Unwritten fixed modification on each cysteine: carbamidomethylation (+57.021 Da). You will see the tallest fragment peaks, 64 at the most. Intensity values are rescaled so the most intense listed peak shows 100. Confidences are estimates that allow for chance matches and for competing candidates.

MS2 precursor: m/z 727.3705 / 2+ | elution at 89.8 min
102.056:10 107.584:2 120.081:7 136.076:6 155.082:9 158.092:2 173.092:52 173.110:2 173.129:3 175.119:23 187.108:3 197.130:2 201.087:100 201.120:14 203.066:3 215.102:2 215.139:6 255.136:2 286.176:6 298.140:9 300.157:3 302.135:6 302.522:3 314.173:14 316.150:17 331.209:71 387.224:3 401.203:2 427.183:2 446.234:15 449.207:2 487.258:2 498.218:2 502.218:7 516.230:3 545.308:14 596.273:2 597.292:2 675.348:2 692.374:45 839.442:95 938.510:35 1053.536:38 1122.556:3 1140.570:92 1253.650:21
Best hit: AEISDVFFVDGVR
Est. probability: 0.99
Molecular formula: C66H100N16O21
Intensity explained: 91%
Measured neutral mass: 1452.726 Da
Peaks accounted for: 102.056 E immonium, 120.081 F immonium, 158.092 y1-17, 173.092 a2, 175.119 y1, 187.108 internal DV-28, 201.087 b2, 203.066 internal SD, 215.102 internal DV, 286.176 a3, 298.140 internal ISD-18, 302.135 internal SDV, 314.173 b3, 316.150 internal ISD, 331.209 y3, 401.203 b4, 446.234 y4, 449.207 internal SDVF, 498.218 b5-18, 516.230 b5, 545.308 y5, 597.292 b6-18, 675.348 y6-17, 692.374 y6, 839.442 y7, 938.510 y8, 1053.536 y9, 1122.556 y10-18, 1140.570 y10, 1253.650 y11

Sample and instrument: The specimen is from Microbacterium sp. The study examines the proteome of Microbacterium sp. HG3 exposed to 10 µM uranyl nitrate compared with unexposed control cultures. Samples were taken 30 min, 4 h and 24 h after exposure, and spectra were searched against a protein database derived from the strain's complete genome. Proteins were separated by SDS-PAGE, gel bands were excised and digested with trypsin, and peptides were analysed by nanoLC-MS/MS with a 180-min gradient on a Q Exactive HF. The sample: strain: HG3. Enzymatic digestion was performed using trypsin. The experiment used Q Exactive HF as its mass spectrometer.